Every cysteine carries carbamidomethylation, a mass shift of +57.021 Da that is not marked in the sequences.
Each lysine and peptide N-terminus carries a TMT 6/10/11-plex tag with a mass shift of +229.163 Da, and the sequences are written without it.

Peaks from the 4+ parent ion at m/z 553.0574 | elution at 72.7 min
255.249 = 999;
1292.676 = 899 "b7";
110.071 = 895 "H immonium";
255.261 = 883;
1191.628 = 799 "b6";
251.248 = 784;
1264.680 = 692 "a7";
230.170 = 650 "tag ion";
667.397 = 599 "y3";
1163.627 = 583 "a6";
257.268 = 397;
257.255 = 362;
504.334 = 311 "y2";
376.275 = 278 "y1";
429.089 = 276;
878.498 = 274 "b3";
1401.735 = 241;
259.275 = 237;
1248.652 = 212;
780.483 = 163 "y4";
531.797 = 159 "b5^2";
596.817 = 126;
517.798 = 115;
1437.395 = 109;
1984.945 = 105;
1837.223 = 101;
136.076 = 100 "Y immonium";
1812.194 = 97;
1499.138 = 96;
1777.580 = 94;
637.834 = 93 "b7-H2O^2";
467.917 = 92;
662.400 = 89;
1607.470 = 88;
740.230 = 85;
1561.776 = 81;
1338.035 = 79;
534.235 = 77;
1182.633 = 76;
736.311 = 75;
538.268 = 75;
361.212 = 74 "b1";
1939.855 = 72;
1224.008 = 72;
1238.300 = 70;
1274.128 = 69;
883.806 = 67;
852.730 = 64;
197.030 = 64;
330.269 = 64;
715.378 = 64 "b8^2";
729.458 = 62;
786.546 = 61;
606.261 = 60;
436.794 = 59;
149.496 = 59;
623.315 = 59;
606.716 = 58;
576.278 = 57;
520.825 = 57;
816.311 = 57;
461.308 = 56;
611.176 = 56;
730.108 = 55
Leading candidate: MCKPSETHIYQK, probability 0.99
Chemical formula: C89[13C]12H164N21[15N]3O26S2
Precursor error: +0.1 ppm
Matched intensity: 47%
Cleavages seen: 9 of 11
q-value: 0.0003
Source protein: Mitochondrial amidoxime-reducing component 1-like (A0A3Q2DTL8)
Protein positions: 291-302
Taxon: Cyprinodon variegatus
Neutral mass: 2208.200 Da

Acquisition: Source organism: Cyprinodon variegatus. Conditions of this sample: run type: fraction series; material: liver; sex: male; TMT mix: 5 ethinyl estradiol 100 ng/L pools and 5 solvent control (DMSO) pools; time: 7 days exposure. The digest was prepared with trypsin. Instrument: LTQ Orbitrap Elite.